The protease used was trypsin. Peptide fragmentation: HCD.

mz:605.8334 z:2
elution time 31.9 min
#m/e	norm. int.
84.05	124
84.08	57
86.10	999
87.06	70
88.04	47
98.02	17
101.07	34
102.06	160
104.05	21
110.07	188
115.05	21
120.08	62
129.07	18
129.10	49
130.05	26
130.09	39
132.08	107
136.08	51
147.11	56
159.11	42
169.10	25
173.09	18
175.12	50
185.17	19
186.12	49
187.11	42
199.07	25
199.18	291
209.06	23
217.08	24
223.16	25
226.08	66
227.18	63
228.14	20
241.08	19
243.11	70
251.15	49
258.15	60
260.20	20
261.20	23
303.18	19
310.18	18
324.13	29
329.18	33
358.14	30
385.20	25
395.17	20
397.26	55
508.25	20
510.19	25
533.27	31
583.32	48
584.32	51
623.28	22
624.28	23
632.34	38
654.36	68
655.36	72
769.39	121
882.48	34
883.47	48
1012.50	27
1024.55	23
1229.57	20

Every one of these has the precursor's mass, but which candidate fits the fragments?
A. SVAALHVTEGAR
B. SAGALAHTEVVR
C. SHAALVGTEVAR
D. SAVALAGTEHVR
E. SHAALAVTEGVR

SVAALHVTEGAR, labeled A.

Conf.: 0.99
Identified fragments:
Imm-E-H2O	84.05
Imm-L/I	86.10
internal GA-CO	101.07
Imm-E	102.06
Imm-H	110.07
internal GA	129.07
a2	159.11
b2-H2O	169.10
y1	175.12
b2	187.11
internal LH-CO	223.16
internal LH	251.15
b3	258.15
y3	303.18
b4	329.18
y7++	385.20
y5	533.27
y6	632.34
y7	769.39
y8	882.48
y10	1024.55